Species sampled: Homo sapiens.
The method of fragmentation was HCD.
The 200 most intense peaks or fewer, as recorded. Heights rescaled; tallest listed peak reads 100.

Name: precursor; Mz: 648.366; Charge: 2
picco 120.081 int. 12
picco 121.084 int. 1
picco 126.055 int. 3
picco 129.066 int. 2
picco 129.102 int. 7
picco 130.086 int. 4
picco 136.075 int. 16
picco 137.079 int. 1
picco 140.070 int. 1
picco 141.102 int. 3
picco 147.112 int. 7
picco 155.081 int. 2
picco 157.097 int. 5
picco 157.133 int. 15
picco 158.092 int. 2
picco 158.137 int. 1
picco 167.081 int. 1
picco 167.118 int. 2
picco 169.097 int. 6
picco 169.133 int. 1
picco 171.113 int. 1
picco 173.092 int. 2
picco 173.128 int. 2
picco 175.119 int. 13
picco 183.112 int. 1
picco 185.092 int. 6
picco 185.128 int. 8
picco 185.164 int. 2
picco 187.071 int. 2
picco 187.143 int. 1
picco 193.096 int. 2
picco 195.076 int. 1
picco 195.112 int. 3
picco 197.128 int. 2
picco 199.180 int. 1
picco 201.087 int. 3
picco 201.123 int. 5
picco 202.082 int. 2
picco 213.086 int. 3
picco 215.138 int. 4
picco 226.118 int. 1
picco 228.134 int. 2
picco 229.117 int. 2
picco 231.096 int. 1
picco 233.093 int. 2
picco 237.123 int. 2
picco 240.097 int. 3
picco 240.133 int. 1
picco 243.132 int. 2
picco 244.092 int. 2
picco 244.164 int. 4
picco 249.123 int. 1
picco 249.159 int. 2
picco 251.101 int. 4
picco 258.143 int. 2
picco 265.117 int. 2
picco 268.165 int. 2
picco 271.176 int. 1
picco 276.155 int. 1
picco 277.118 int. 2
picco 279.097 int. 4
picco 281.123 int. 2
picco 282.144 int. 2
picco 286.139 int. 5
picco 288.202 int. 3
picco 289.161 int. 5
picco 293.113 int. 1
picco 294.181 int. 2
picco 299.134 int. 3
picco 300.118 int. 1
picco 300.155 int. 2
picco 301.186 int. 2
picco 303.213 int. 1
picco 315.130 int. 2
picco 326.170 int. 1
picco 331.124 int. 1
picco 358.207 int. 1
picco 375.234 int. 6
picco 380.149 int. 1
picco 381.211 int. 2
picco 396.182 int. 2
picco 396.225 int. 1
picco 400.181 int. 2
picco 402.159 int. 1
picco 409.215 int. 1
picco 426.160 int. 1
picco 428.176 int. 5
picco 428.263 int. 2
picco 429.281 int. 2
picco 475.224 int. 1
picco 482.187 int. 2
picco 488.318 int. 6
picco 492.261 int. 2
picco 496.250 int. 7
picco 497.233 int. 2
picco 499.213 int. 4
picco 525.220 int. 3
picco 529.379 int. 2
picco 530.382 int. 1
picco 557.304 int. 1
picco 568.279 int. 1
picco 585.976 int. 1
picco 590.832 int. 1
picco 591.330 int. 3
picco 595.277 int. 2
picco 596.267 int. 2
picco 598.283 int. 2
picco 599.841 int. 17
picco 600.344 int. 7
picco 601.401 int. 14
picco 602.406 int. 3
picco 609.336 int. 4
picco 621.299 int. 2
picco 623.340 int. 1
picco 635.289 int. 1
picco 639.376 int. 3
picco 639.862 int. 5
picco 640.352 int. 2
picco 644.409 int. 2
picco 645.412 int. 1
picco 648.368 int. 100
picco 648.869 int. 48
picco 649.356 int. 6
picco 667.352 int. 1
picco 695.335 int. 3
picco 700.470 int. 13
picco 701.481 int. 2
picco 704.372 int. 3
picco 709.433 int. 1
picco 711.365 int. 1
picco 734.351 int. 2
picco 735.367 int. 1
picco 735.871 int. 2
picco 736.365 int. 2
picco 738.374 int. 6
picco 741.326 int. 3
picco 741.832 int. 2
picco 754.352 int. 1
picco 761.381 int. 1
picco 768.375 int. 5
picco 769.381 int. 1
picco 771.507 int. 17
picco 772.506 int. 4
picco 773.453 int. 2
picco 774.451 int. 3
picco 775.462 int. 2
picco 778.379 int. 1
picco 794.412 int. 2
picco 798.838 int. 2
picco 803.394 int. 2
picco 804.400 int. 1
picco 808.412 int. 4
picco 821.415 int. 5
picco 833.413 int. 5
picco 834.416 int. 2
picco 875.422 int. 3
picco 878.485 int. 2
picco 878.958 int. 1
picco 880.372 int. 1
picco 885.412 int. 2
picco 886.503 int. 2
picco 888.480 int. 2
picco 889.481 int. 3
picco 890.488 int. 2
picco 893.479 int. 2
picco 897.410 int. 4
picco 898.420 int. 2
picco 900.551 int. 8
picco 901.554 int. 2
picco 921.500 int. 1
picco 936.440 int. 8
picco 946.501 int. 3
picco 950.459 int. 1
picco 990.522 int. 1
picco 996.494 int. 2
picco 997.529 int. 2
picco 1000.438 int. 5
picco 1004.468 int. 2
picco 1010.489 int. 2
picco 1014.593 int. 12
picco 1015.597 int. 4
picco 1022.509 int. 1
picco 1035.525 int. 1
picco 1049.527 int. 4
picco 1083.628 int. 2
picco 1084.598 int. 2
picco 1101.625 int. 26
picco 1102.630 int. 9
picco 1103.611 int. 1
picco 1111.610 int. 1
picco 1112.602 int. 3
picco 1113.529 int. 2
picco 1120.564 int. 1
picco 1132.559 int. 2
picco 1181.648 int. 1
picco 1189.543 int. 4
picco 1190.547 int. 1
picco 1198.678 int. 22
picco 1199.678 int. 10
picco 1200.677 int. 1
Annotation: 175.119 -> y1 +R, 288.202 -> y2 +I, 375.234 -> y3 +S, 488.318 -> y4 +L, 601.401 -> y5 +L, 700.470 -> y6 +V, 771.507 -> y7 +A, 900.551 -> y8 +E, 1014.593 -> y9 +N, 1101.625 -> y10 +S, 1198.678 -> y11 +P, 599.841 -> y11++, 195.112 -> b2 +PP, 282.144 -> b3 +S, 596.267 -> b6 +NEA, 695.335 -> b7 +V, 808.412 -> b8 +L, 921.500 -> b9 +L, 158.092 -> y1-NH3, 271.176 -> y2-NH3, 358.207 -> y3-NH3, 1084.598 -> y10-NH3, 1181.648 -> y11-NH3, 590.832 -> y11-H2O++, 591.330 -> y11-NH3++, 990.522 -> b10-H2O, 1103.611 -> b11-H2O, 167.118 -> a2, 648.368 -> p++, 281.123 -> internal PSN-H2O, 299.134 -> internal PSN, 300.155 -> internal EAV, 315.130 -> internal NEA, 331.124 -> internal SNE, 402.159 -> internal SNEA, 428.176 -> internal PSNE, 499.213 -> internal PSNEA, 598.283 -> internal PSNEAV, 600.344 -> y11++ 13C, 602.406 -> y5 13C, 648.869 -> p++ 13C, 772.506 -> y7 13C, 901.554 -> y8 13C, 1015.597 -> y9 13C, 1102.630 -> y10 13C, 1199.678 -> y11 13C, 1200.677 -> y11 13C2
Best candidate: PPSNEAVLLSIR
Estimated probability: 99%
Mods: none
Explained intensity: 50%
Backbone bonds with an ion: 11 of 11
Protein match: ATP-dependent DNA/RNA helicase DHX36 (DHX36, Q9H2U1)
Position in protein: 661-672
Species: Homo sapiens
Observed mass: 1294.717 Da
Residues the ladder does not order: none